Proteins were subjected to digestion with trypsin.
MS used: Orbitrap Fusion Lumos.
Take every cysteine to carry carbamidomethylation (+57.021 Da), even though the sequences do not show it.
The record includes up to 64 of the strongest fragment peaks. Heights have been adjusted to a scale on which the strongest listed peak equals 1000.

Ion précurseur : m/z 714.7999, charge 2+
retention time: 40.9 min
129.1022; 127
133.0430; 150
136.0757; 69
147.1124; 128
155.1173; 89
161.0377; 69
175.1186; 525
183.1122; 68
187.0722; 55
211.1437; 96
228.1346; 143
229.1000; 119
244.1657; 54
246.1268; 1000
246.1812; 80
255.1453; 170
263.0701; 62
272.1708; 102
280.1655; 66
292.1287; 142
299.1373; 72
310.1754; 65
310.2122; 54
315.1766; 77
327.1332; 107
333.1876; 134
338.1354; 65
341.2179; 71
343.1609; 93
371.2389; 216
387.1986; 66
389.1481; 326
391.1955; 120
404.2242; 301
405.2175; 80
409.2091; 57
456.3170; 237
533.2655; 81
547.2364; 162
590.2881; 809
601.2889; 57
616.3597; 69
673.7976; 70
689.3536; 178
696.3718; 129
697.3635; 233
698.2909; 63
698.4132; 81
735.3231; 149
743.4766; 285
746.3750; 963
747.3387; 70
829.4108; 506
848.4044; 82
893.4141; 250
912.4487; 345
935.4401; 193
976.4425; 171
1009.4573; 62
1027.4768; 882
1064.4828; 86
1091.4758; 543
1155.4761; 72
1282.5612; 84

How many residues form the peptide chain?
Its length is 13 residues.

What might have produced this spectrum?
CLDM(+15.99)M(+15.99)GVGEAGTR
Confidence: very strong, 99%

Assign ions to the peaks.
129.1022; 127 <none>
133.0430; 150 <a1>
136.0757; 69 <none>
147.1124; 128 <none>
155.1173; 89 <none>
161.0377; 69 <none>
175.1186; 525 <y1>
183.1122; 68 <none>
187.0722; 55 <internal-GE>
211.1437; 96 <none>
228.1346; 143 <none>
229.1000; 119 <none>
244.1657; 54 <none>
246.1268; 1000 <a2>
246.1812; 80 <none>
255.1453; 170 <none>
263.0701; 62 <internal-DM(+15.99)>
272.1708; 102 <none>
280.1655; 66 <none>
292.1287; 142 <none>
299.1373; 72 <none>
310.1754; 65 <none>
310.2122; 54 <none>
315.1766; 77 <y3-H2O>
327.1332; 107 <none>
333.1876; 134 <y3>
338.1354; 65 <none>
341.2179; 71 <none>
343.1609; 93 <internal-GVGE>
371.2389; 216 <none>
387.1986; 66 <y4-NH3>
389.1481; 326 <b3>
391.1955; 120 <none>
404.2242; 301 <y4>
405.2175; 80 <none>
409.2091; 57 <none>
456.3170; 237 <none>
533.2655; 81 <y5>
547.2364; 162 <none>
590.2881; 809 <y6>
601.2889; 57 <none>
616.3597; 69 <none>
673.7976; 70 <none>
689.3536; 178 <y7>
696.3718; 129 <none>
697.3635; 233 <none>
698.2909; 63 <none>
698.4132; 81 <none>
735.3231; 149 <none>
743.4766; 285 <none>
746.3750; 963 <y8>
747.3387; 70 <none>
829.4108; 506 <y9-CH4SO>
848.4044; 82 <none>
893.4141; 250 <y9>
912.4487; 345 <none>
935.4401; 193 <none>
976.4425; 171 <none>
1009.4573; 62 <none>
1027.4768; 882 <none>
1064.4828; 86 <none>
1091.4758; 543 <y11-CH4SO>
1155.4761; 72 <y11>
1282.5612; 84 <none>

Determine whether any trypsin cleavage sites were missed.
None.

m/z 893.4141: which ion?
The ion y9 accounts for m/z 893.4141: the last 9 residues (MGVGEAGTR), charge 1+.

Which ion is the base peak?
m/z 246.1268 is due to a2, that is, the first 2 residues (CL), charge 1+, minus CO.

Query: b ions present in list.
b3.